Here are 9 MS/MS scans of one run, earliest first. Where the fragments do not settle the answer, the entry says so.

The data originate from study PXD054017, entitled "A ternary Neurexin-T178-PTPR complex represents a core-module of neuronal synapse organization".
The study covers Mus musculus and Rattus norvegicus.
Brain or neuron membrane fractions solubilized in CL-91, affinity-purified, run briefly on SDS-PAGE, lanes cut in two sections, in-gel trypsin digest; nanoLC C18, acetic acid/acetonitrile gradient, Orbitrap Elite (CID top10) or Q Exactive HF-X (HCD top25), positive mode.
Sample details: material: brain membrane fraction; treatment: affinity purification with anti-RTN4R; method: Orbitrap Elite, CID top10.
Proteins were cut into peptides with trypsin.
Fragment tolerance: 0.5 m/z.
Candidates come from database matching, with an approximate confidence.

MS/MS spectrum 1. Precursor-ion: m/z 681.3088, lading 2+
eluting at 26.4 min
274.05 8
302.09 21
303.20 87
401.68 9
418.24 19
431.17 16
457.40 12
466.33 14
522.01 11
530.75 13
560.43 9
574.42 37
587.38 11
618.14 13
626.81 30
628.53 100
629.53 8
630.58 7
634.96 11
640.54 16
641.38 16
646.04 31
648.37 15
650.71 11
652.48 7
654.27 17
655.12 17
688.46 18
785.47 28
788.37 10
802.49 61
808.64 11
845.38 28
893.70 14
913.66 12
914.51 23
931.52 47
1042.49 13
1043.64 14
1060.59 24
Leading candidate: [+27.9949]-C[+57.0215]LEENNGVDKR
Certainty: 90%
Matched intensity: 55%; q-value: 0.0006
Peak annotations: 303.20 = y2, 418.24 = y3, 574.42 = y5, 688.46 = y6, 802.49 = y7, 401.68 = y7++, 931.52 = y8, 466.33 = y8++, 1060.59 = y9, 530.75 = y9++, 587.38 = y10++, 302.09 = b2, 431.17 = b3, 788.37 = b6, 845.38 = b7, 785.47 = y7-NH3, 914.51 = y8-NH3, 1042.49 = b9-NH3 or y9-H2O

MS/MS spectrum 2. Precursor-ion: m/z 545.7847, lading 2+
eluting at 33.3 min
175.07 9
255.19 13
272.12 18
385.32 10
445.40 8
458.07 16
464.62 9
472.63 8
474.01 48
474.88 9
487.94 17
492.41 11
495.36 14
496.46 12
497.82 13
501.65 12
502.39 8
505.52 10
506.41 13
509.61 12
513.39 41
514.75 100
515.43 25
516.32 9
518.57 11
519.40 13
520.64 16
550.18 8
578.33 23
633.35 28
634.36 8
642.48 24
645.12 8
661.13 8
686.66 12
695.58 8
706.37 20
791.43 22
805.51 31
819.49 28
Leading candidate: [+27.9949]-TRYEQLPR
Certainty: 85%
Matched intensity: 34%; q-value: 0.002; From protein: Tight junction protein 1 (Tjp1, P39447); Protein positions: 1143-1150
Peak annotations: 175.07 = y1, 272.12 = y2, 385.32 = y3, 513.39 = y4, 642.48 = y5, 805.51 = y6, 578.33 = b4, 706.37 = b5, 819.49 = b6, 255.19 = y2-NH3, 791.43 = a6

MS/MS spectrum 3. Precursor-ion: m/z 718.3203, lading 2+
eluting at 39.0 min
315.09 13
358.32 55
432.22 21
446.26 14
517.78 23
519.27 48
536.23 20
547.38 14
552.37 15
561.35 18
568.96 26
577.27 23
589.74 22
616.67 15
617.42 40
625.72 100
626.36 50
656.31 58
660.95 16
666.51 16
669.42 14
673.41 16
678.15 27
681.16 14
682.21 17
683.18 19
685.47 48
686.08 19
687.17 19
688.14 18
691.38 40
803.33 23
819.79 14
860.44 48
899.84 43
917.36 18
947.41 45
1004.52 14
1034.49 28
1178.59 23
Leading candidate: [+27.9949]-SAAGSSSGFHSWAR
Certainty: 85%
Other contenders: S[+27.9949]AAGSSSGFHSWAR [5%]
Matched intensity: 48%; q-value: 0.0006
Peak annotations under the best match: 432.22 = y3, 519.27 = y4, 656.31 = y5, 803.33 = y6, 860.44 = y7, 947.41 = y8, 1034.49 = y9, 517.78 = y9++, 561.35 = y10++, 1178.59 = y11, 589.74 = y11++, 625.72 = y12++, 660.95 = y13++, 315.09 = b4, 917.36 = b10, 1004.52 = b11, 552.37 = y10-H2O++

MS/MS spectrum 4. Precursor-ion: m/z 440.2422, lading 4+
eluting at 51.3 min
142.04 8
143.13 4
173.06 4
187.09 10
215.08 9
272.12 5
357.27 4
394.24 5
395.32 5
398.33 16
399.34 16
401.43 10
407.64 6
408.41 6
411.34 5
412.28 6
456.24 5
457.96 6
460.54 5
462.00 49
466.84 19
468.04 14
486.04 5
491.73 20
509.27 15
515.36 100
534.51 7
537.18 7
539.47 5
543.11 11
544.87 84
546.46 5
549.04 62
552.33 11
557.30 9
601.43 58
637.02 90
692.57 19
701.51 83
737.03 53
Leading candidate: ITAAEALK[+27.9949]HPWISHR
Certainty: 90%
Matched intensity: 75%; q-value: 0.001
Peak annotations: 398.33 = y6++, 466.84 = y7++, 544.87 = y8++, 601.43 = y9++, 401.43 = y9+++, 637.02 = y10++, 701.51 = y11++, 737.03 = y12++, 491.73 = y12+++, 515.36 = y13+++, 549.04 = y14+++, 215.08 = b2, 357.27 = b4, 557.30 = b6, 692.57 = y11-H2O++, 187.09 = a2

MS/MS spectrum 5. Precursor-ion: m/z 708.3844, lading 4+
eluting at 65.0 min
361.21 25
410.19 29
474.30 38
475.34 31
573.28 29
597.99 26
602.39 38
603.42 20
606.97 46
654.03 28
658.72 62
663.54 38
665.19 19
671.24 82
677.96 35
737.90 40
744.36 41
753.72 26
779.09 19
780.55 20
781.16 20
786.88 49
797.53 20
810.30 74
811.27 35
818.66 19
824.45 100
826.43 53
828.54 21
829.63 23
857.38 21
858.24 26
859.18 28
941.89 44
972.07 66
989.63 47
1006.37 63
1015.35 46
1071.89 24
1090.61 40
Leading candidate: unknown

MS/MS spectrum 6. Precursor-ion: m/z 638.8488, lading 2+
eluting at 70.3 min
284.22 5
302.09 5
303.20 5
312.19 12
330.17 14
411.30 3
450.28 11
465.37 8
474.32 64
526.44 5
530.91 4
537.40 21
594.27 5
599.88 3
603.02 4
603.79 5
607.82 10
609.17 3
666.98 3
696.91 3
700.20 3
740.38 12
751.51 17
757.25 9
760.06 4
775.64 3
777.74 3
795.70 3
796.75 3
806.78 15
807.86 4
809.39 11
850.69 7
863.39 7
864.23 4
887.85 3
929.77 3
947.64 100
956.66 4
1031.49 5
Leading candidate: [+27.9949]-TSIPVLTSFGAR
Certainty: 85%
Matched intensity: 72%; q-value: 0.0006
Peak annotations: 303.20 = y3, 450.28 = y4, 537.40 = y5, 751.51 = y7, 850.69 = y8, 947.64 = y9, 474.32 = y9++, 530.91 = y10++, 330.17 = b3, 526.44 = b5, 740.38 = b7, 1031.49 = b10, 312.19 = b3-H2O, 809.39 = b8-H2O, 956.66 = b9-H2O, 302.09 = a3

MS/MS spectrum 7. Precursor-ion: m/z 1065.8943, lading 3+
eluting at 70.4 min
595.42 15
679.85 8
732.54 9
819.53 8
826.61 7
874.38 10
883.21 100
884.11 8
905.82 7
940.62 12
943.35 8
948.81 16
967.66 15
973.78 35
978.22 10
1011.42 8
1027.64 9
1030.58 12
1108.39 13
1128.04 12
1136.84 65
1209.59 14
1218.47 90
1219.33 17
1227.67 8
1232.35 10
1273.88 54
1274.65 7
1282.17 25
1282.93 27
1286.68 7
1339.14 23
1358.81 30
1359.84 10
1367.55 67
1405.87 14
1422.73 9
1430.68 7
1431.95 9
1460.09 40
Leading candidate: YLGQGLQYGSFTDLRHPTDLLSHPLPLR selected as M+1
Certainty: 90%
Matched intensity: 73%; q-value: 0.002; From protein: Protein bassoon (Bsn, O88737); Protein positions: 2037-2064
Peak annotations: 595.42 = y5, 732.54 = y6, 819.53 = y7, 1358.81 = y12, 679.85 = y12++, 826.61 = y14++, 883.21 = y15++, 940.62 = y16++, 1108.39 = y19++, 1136.84 = y20++, 1218.47 = y21++, 1282.17 = y22++, 1339.14 = y23++, 1367.55 = y24++, 1460.09 = y26++, 973.78 = y26+++, 1011.42 = y27+++, 1430.68 = b13, 967.66 = b17++, 1232.35 = b22++, 1405.87 = b25++, 1027.64 = y9-H2O, 1359.84 = y12 iso1

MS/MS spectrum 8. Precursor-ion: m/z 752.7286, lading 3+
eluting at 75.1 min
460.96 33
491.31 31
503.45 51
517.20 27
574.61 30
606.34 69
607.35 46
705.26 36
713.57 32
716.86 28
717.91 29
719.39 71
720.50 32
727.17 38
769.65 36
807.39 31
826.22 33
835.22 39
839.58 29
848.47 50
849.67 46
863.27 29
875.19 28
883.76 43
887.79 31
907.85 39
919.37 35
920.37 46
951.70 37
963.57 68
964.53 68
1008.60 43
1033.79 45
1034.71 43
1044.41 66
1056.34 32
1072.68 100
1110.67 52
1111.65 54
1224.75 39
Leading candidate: LGANSGLH[+57.0215]IIIFDEIDAIC[+57.0215]K
Certainty: 60%
Other contenders: [+57.0215]-LGANSGLHIIIFDEIDAIC[+57.0215]K [10%]
Peak annotations under the best match: 491.31 = y4, 606.34 = y5, 719.39 = y6, 848.47 = y7, 963.57 = y8, 1110.67 = y9, 907.85 = y15++, 807.39 = b8, 920.37 = b9, 460.96 = b9++, 517.20 = b10++, 705.26 = b13++, 769.65 = b14++, 826.22 = b15++, 883.76 = b16++, 919.37 = b17++, 716.86 = y12-H2O++ or y12-NH3++, 720.50 = y6 iso1

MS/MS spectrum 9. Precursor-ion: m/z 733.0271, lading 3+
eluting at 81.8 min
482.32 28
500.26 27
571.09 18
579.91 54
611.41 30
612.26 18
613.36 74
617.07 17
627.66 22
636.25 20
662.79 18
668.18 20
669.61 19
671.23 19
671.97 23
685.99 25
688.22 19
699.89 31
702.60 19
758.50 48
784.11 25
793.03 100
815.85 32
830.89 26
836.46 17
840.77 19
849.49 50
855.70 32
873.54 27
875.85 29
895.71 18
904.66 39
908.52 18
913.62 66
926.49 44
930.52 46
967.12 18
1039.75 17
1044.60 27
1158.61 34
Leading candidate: [+27.9949]-ITEQLIEAINNGDFEAYTK
Certainty: 75%
Other contenders: IT[+27.9949]EQLIEAINNGDFEAYTK [5%]
Peak annotations under the best match: 482.32 = y4, 611.41 = y5, 758.50 = y6, 873.54 = y7, 930.52 = y8, 1044.60 = y9, 1158.61 = y10, 579.91 = y10++, 636.25 = y11++, 671.97 = y12++, 793.03 = y14++, 849.49 = y15++, 913.62 = y16++, 500.26 = b4, 613.36 = b5, 926.49 = b8, 1039.75 = b9, 784.11 = y14-H2O++, 908.52 = b8-H2O, 662.79 = b12++ or y12-H2O++